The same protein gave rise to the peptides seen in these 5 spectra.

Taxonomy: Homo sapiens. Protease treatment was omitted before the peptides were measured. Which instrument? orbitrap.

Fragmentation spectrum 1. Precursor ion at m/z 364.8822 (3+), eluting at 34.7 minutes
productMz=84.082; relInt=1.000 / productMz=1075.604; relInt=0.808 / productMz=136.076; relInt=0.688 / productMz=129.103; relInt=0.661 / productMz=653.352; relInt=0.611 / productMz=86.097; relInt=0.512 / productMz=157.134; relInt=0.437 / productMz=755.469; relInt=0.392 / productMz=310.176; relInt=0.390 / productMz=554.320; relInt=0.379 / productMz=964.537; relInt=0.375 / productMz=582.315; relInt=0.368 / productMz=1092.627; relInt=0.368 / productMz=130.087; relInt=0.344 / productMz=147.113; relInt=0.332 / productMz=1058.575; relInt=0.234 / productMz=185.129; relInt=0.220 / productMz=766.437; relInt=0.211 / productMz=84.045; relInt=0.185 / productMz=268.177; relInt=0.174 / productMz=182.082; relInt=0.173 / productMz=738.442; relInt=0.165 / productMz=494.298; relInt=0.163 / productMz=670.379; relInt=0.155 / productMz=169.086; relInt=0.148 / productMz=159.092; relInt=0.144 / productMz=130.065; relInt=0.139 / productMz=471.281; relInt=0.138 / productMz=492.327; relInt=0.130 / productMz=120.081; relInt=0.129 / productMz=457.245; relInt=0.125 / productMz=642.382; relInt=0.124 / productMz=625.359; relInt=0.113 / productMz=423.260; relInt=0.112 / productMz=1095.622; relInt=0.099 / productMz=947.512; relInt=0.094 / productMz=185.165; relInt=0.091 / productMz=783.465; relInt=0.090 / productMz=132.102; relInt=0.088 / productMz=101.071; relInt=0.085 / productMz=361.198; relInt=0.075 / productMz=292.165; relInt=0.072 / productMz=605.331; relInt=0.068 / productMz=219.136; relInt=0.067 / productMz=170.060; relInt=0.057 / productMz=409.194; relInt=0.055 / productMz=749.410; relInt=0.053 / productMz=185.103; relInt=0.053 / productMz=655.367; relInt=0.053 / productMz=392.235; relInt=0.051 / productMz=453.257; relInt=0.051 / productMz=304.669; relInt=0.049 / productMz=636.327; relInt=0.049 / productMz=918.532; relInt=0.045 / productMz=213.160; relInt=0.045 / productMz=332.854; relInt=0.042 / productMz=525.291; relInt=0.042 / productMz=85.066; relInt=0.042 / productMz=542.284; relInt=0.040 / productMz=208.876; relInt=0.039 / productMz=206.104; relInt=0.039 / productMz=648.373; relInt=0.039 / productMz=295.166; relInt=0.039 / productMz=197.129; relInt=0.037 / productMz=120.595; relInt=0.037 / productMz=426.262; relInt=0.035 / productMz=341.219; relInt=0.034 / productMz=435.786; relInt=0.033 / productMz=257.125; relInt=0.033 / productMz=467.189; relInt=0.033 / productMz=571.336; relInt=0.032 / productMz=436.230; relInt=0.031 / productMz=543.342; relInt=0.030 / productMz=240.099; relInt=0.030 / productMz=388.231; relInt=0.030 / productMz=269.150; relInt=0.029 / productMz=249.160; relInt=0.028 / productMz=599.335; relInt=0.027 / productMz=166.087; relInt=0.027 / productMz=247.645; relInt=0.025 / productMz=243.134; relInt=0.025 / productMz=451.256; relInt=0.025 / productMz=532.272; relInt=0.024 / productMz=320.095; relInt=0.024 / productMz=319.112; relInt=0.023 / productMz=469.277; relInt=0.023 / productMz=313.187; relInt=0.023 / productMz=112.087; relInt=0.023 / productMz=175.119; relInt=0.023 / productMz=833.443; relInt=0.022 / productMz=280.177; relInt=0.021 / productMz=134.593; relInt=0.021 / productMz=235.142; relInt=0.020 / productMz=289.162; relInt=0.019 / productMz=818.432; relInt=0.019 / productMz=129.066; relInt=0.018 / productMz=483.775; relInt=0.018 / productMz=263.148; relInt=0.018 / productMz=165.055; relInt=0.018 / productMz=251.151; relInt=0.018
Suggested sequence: KRWQAIYK, 0.99
Annotated peaks: 84.045 [imm(Q-NH3)], 84.082 [imm(K-NH3)], 86.097 [imm(L/I)], 101.071 [imm(Q)], 112.087 [imm(R-NH3)], 129.103 [y1-H2O], 130.087 [y1-NH3], 134.593 [b2-NH3²⁺], 136.076 [imm(Y)], 147.113 [y1], 159.092 [imm(W)], 268.177 [b2-NH3], 292.165 [y2-H2O], 310.176 [y2], 313.187 [int(QAI)], 392.235 [b6²⁺], 423.260 [y3], 471.281 [b3], 494.298 [y4], 542.284 [int(RWQA)], 582.315 [b4-NH3], 605.331 [y5-NH3], 642.382 [a5], 653.352 [b5-NH3], 670.379 [b5], 755.469 [a6], 766.437 [b6-NH3], 783.465 [b6], 947.512 [y7-NH3], 964.537 [y7], 1092.627 [prec]

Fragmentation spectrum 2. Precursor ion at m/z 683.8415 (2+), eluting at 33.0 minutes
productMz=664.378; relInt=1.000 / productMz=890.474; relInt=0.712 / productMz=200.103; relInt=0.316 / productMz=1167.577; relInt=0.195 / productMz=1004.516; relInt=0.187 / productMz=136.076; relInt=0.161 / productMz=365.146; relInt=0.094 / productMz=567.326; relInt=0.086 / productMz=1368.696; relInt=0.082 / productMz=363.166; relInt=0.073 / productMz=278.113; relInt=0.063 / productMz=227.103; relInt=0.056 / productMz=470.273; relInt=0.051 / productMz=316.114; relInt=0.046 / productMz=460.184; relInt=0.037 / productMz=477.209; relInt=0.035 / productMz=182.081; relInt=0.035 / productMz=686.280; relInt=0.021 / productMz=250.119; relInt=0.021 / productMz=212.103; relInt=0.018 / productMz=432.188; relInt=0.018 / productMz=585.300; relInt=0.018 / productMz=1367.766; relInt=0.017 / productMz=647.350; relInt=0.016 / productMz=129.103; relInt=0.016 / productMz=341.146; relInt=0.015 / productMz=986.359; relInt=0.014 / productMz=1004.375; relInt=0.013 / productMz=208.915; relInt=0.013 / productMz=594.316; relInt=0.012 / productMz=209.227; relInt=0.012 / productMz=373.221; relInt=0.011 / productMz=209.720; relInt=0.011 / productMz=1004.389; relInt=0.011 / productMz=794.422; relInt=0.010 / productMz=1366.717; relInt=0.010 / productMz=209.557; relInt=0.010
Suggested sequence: AQYNPEPPPPRT, 0.99
Annotated peaks: 136.076 [imm(Y)], 200.103 [b2], 212.103 [int(NP)], 227.103 [int(PE)], 250.119 [int(YN-CO)], 278.113 [int(YN)], 341.146 [int(NPE)], 363.166 [b3], 373.221 [y3], 460.184 [b4-NH3], 470.273 [y4], 477.209 [b4], 567.326 [y5], 647.350 [y6-NH3], 664.378 [y6], 686.280 [b6-NH3], 890.474 [y8], 1004.516 [y9], 1167.577 [y10]

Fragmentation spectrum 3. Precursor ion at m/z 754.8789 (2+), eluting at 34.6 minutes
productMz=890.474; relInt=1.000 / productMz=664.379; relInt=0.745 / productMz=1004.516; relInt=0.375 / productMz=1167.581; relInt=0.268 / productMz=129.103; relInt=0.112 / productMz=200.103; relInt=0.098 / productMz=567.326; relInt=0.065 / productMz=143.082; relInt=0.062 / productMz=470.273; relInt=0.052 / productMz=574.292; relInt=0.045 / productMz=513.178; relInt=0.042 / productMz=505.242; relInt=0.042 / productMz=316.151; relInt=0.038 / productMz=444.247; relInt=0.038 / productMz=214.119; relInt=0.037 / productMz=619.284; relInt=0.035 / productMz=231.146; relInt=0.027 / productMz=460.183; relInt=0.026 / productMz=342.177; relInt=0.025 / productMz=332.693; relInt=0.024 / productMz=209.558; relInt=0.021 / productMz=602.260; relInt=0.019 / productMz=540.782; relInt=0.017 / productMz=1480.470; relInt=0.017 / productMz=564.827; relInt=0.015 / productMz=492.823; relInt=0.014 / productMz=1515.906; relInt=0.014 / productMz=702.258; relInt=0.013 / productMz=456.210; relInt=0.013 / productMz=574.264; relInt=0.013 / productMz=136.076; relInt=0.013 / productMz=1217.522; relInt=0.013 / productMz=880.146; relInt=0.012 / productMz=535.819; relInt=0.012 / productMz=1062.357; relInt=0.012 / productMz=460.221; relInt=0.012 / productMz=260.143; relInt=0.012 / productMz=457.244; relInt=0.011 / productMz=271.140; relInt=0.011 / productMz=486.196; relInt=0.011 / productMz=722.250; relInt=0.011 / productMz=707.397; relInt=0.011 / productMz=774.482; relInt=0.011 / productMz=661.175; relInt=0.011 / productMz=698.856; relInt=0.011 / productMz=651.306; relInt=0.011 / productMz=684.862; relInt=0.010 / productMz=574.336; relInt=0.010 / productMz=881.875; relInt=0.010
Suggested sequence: AAAQYNPEPPPPRT, 0.99
Annotated peaks: 136.076 [imm(Y)], 143.082 [b2], 200.103 [int(AQ)], 214.119 [b3], 271.140 [int(AAQ)], 342.177 [b4], 470.273 [y4], 505.242 [b5], 567.326 [y5], 602.260 [b6-NH3], 619.284 [b6], 664.379 [y6], 890.474 [y8], 1004.516 [y9], 1167.581 [y10]

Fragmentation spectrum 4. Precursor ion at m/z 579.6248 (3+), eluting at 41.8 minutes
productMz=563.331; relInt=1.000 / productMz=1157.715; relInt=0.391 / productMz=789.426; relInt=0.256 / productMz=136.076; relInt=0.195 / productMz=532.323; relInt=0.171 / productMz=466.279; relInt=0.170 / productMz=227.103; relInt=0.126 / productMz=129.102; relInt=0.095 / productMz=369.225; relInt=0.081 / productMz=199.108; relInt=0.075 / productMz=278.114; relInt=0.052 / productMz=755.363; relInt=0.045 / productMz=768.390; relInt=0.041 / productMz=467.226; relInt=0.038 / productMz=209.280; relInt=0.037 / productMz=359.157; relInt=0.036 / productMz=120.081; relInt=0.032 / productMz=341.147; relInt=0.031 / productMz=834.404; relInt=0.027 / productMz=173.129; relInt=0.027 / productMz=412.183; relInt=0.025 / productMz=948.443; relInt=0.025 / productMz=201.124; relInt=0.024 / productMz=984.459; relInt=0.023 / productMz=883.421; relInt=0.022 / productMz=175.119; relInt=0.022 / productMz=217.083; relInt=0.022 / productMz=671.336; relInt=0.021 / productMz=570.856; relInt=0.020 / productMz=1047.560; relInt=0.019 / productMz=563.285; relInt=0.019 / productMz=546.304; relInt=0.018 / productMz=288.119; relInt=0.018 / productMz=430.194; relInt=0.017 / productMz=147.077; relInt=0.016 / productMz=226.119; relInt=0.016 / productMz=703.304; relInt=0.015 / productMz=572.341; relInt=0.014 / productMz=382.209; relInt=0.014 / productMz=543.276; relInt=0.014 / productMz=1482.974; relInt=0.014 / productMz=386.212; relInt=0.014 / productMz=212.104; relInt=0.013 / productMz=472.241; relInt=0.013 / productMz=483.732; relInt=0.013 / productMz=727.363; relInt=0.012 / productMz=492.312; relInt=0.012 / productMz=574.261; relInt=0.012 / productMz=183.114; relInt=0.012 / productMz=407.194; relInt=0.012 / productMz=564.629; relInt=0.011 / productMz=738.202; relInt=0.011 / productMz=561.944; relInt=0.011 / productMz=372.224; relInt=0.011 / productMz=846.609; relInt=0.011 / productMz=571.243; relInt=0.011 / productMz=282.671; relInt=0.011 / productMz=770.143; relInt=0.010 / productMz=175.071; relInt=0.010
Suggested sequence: ISEAAAQYNPEPPPPR, 0.99
Annotated peaks: 136.076 [imm(Y)], 173.129 [a2], 175.119 [y1], 183.114 [b2-H2O], 199.108 [int(PE-CO)], 201.124 [b2], 212.104 [int(NP)], 217.083 [int(SE)], 227.103 [int(PE)], 278.114 [int(YN)], 288.119 [int(SEA)], 341.147 [int(NPE)], 359.157 [int(SEAA)], 369.225 [y3], 386.212 [y7-H2O²⁺], 466.279 [y4], 472.241 [b5], 543.276 [b6], 546.304 [y5-NH3], 563.331 [y5], 671.336 [b7], 789.426 [y7], 834.404 [b8], 948.443 [b9]

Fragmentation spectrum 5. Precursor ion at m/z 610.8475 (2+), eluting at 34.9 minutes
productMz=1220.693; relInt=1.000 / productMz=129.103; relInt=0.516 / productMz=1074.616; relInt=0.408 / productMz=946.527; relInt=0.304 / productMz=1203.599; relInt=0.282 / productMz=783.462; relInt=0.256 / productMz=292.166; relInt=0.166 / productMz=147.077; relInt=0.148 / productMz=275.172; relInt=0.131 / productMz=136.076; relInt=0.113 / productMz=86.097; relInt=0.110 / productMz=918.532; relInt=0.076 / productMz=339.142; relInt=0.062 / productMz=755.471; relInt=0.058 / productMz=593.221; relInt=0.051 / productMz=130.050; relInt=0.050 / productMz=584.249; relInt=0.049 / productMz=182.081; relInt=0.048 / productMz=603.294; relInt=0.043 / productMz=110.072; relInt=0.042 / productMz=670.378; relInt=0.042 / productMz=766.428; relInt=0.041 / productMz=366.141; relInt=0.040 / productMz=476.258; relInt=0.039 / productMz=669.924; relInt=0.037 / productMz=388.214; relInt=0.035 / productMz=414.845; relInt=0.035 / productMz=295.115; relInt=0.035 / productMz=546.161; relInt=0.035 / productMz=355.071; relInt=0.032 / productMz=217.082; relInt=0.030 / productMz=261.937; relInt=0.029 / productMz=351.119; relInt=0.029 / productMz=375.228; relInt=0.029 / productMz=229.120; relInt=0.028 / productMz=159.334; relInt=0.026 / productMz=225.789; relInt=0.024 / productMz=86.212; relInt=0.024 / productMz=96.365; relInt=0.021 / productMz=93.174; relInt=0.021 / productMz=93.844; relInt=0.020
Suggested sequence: KRWQAIYKQ, 0.98
Annotated peaks: 86.097 [imm(L/I)], 130.050 [y1-NH3], 136.076 [imm(Y)], 147.077 [y1], 275.172 [y2], 670.378 [b5], 755.471 [a6], 783.462 [b6], 918.532 [a7], 946.527 [b7], 1074.616 [b8], 1220.693 [prec]

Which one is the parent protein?
Calpain small subunit 1 (CAPNS1, P04632).

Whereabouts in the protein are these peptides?
ISEAAAQYNPEPPPPR (69-84), AAAQYNPEPPPPRT (72-85), AQYNPEPPPPRT (74-85), KRWQAIYK (172-179), KRWQAIYKQ (172-180).

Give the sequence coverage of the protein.
Covered: 26 of 268 residues = 10%.